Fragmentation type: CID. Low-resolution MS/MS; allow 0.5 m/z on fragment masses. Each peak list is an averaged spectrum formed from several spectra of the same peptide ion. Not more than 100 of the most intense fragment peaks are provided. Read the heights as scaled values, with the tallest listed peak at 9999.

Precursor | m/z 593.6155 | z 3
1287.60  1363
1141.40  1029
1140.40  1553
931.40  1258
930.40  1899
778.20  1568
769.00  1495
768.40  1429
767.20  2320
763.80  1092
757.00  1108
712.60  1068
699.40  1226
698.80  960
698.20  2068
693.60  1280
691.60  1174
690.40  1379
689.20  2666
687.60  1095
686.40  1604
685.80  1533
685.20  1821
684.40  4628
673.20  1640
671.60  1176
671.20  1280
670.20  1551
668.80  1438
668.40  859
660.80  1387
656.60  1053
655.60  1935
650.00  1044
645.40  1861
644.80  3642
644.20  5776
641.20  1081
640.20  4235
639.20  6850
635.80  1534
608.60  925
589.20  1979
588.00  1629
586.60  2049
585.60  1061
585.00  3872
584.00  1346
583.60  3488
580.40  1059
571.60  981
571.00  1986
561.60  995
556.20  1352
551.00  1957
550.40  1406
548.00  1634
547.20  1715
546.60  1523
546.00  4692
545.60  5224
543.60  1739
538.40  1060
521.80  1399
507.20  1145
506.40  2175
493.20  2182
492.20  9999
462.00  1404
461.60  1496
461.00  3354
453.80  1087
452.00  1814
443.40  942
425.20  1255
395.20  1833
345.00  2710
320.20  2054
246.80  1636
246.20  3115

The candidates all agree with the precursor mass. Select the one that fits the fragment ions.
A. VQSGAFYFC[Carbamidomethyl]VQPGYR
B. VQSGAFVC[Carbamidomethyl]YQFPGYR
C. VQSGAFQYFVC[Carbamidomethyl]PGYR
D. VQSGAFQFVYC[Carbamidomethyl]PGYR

VQSGAFVC[Carbamidomethyl]YQFPGYR, candidate B. Matched b and y ions: 6 for A, 13 for B, 6 for C and 6 for D.

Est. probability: 99%
Interpreted peaks: 395.20 y3, 492.20 y4, 639.20 y5, 767.20 y6, 930.40 y7, 545.60 y8^2, 668.80 y10^2, 689.20 b7, 345.00 b7^2, 1140.40 b10, 571.00 b10^2, 1287.60 b11, 644.20 b11^2, 320.20 y5^2 or y2-H2O, 425.20 b8^2 or b5-H2O, 493.20 y4 iso1, 931.40 y7 iso1, 1141.40 b10 iso1